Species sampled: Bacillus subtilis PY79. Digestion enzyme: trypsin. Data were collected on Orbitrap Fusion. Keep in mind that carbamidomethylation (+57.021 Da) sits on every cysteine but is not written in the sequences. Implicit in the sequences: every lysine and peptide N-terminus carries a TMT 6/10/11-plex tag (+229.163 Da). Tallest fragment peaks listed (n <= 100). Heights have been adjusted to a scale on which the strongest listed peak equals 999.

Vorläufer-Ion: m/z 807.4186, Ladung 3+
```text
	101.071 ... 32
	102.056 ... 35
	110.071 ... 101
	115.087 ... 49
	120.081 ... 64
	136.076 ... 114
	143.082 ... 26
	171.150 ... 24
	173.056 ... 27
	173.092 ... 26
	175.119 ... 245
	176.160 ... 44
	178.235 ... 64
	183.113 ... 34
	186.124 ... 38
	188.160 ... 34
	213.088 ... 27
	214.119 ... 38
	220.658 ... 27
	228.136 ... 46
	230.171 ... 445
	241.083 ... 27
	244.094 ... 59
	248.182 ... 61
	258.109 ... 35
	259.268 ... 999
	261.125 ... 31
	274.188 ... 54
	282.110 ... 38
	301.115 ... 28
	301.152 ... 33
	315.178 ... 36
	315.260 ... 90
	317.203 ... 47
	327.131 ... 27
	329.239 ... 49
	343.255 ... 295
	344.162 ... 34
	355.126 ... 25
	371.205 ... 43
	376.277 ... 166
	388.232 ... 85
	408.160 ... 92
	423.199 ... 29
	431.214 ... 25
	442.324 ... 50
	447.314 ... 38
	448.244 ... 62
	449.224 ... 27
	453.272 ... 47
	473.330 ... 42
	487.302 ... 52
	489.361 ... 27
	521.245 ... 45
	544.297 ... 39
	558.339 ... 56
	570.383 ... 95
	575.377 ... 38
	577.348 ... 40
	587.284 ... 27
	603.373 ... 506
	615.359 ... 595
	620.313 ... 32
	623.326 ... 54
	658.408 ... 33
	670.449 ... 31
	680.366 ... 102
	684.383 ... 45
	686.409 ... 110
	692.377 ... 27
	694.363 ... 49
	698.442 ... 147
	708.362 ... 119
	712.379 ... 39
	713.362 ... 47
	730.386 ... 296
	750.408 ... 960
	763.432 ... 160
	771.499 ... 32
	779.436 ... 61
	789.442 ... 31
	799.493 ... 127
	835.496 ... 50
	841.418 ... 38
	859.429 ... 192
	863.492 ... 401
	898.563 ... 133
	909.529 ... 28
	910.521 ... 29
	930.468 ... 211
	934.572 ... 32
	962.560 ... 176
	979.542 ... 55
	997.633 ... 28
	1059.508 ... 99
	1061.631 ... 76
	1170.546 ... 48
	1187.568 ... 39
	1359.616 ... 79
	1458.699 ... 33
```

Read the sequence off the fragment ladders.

Converting the precursor at m/z 807.4186 (3+) to neutral mass gives 2419.234 Da.

From a start of water plus a proton (19.018), the y ions read from the C-terminal end:
y1 175.119: +156.101 = R
y2 274.188: +99.069 = V
y3 388.232: +114.044 = N
y4 487.302: +99.070 = V
y5 558.339: +71.037 = A
y6 615.359: +57.020 = G
y7 730.386: +115.027 = a gap consistent with D
y8 859.429: +129.043 = E
y9 930.468: +71.039 = A
y10 1059.508: +129.040 = E
y11 1187.568: +128.060 = Q
y13 1359.616: +172.048 = tentatively D + G, order unknown
y14 1458.699: +99.083 = V
Difference between MH+ and the last y ion: 961.54 = an open gap

b ladder from the N-terminus, baseline proton = 1.007:
b1 343.255: +342.248 = L/I with the terminal +229.16
b3 603.373: +260.118 = tentatively L/I + M(+15.99), or P + Y, order unknown
b4 750.408: +147.035 = M(+15.99)
b5 863.492: +113.084 = L/I
b6 962.560: +99.068 = V
b7 1061.631: +99.071 = V

Combined: L[260.118 Da]M[Oxidation]LVV[172.048 Da]QEAE[115.027 Da]GAVNVR. These steps give only the mass of each gap. L = Leu or Ile.

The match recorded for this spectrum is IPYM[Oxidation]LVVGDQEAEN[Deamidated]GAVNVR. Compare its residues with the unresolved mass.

260.118 Da is PY, whose residues add up to 260.116.
172.048 Da is GD, whose residues add up to 172.048.
115.027 Da is N[Deamidated], whose residues add up to 115.027.
Calculated mass 2419.226 Da; observed 2419.234 Da.

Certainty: 99%
Peak assignments: 175.119 = y1 | 274.188 = y2 | 388.232 = y3 | 487.302 = y4 | 558.339 = y5 | 615.359 = y6 | 730.386 = y7 | 859.429 = y8 | 930.468 = y9 | 1059.508 = y10 | 1187.568 = y11 | 1359.616 = y13 | 1458.699 = y14 | 343.255 = b1 | 603.373 = b3 | 750.408 = b4 | 863.492 = b5 | 962.560 = b6 | 1061.631 = b7 | 371.205 = y3-NH3 | 713.362 = y7-NH3 | 841.418 = y8-H2O | 1170.546 = y11-NH3 | 686.409 = b4-CH4SO | 799.493 = b5-CH4SO | 898.563 = b6-CH4SO | 997.633 = b7-CH4SO | 315.260 = a1 | 575.377 = a3 | 835.496 = a5 | 934.572 = a6 | 173.056 = GD internal | 186.124 = VN-CO internal | 214.119 = VN internal | 228.136 = GAV internal | 244.094 = DQ internal | 258.109 = QE internal | 261.125 = PY internal | 301.115 = GDQ internal | 408.160 = PYM[Oxidation] internal | 521.245 = PYM[Oxidation]L internal | 620.313 = PYM[Oxidation]LV internal | 101.071 = immonium Q | 102.056 = immonium E | 136.076 = immonium Y | 230.171 = cleaved tag